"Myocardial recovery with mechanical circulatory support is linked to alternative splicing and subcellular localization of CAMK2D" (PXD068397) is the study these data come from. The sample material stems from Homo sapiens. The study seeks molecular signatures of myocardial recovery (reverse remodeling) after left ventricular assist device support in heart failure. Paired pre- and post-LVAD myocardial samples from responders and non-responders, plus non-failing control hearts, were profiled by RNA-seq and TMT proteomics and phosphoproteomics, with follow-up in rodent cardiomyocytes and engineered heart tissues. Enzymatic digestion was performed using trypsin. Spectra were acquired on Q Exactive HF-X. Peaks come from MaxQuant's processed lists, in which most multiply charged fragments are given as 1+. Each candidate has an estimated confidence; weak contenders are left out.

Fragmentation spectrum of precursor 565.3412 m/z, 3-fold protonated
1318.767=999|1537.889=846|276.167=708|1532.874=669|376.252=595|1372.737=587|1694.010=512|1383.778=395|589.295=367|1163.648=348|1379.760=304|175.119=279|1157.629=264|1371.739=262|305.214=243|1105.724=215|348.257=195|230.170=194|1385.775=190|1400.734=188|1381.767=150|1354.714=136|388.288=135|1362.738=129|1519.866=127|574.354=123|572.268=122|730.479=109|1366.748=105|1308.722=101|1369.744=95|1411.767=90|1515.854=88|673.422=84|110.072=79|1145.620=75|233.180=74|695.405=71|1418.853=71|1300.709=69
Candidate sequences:
1. [TMTpro]-APTVK[TMTpro]PSETR (confident)
Modified residues: a TMTpro tag on the N-terminus and a TMTpro tag on K5 | Calculated monoisotopic mass: 1693.0020 Da | Share of listed intensity explained: 44% | Cleavages seen: 6 of 9 | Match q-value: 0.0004 | Source protein: Titin (TTN, Q8WZ42) | Protein positions: 861-870 | Residues the ladder does not order: P2-T3, P6-E8
Identified fragments: y9 at 1318.77; y2 at 276.17; b1 at 376.25; parent at 1694.01; y5 at 589.30; y1 at 175.12; intact tag at 305.21; b5 at 1105.72; a1 at 348.26; b3 at 574.35; y5-NH3 at 572.27; int(PTVK[TMTpro]) at 730.48; b4 at 673.42; b8 at 1418.85